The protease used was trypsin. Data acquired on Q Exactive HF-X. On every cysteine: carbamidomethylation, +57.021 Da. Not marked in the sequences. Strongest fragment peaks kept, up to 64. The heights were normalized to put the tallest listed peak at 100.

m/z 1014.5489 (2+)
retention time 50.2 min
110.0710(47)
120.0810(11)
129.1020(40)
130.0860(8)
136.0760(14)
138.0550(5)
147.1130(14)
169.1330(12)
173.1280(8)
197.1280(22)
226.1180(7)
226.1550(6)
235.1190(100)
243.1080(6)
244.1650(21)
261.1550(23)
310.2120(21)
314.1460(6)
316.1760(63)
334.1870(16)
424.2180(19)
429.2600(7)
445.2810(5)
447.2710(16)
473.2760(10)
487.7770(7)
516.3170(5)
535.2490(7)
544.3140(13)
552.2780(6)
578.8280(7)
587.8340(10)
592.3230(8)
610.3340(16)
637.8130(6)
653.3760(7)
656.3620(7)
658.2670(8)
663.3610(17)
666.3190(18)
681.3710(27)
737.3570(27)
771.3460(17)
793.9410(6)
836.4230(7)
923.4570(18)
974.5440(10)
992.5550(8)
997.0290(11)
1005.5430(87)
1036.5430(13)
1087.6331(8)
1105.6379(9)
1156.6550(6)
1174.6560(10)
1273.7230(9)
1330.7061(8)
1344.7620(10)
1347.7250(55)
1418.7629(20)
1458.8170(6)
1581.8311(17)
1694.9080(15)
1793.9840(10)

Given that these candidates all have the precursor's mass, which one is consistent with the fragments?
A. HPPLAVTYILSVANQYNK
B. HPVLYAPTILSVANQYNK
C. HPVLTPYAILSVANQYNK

Best fit: B
b and y ion matches: 13 for A, 21 for B and 17 for C.

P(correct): 0.99
Peak annotations: 147.1130 is y1 | 261.1550 is y2 | 424.2180 is y3 | 552.2780 is y4 | 666.3190 is y5 | 737.3570 is y6 | 836.4230 is y7 | 923.4570 is y8 | 1036.5430 is y9 | 1347.7250 is y12 | 1418.7629 is y13 | 1581.8311 is y14 | 1694.9080 is y15 | 1793.9840 is y16 | 235.1190 is b2 | 334.1870 is b3 | 447.2710 is b4 | 610.3340 is b5 | 681.3710 is b6 | 992.5550 is b9 | 1105.6379 is b10 | 129.1020 is y1-H2O | 130.0860 is y1-NH3 | 535.2490 is y4-NH3 | 1330.7061 is y12-NH3 | 316.1760 is b3-H2O | 429.2600 is b4-H2O | 592.3230 is b5-H2O | 663.3610 is b6-H2O | 974.5440 is b9-H2O | 487.7770 is b9-H2O++ | 1087.6331 is b10-H2O | 544.3140 is b10-H2O++ | 1174.6560 is b11-H2O | 587.8340 is b11-H2O++ | 1273.7230 is b12-H2O | 1344.7620 is b13-H2O | 1458.8170 is b14-H2O | 793.9410 is b15-H2O++ | 653.3760 is a6 | 1005.5430 is precursor-H2O++ | 169.1330 is internal PV-CO | 197.1280 is internal PV | 243.1080 is internal NQ | 310.2120 is internal PVL | 314.1460 is internal ANQ | 473.2760 is internal PVLY | 110.0710 is imm. H | 136.0760 is imm. Y